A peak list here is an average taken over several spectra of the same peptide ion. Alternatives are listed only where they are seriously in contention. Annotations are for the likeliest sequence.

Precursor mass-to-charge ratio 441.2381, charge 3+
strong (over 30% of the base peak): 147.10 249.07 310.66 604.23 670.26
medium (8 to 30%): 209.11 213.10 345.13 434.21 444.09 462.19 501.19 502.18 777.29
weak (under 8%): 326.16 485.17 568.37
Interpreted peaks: y1 +K (147.10), y3 +VV (345.13), y10²⁺ (568.37), b4 (444.09), b5 +G (501.19), b7 +FE (777.29)
First choice: ADKEGFEISVVK (confidence 0.99)
Chemical formula: C59H96N14O20; Calculated monoisotopic mass: 1320.6925 Da; Backbone bonds with an ion: 6 of 11

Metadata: In terms of species, the sample is from Zea mays. MS/MS fragmentation: HCD. Fragment m/z values are accurate only to about 0.5.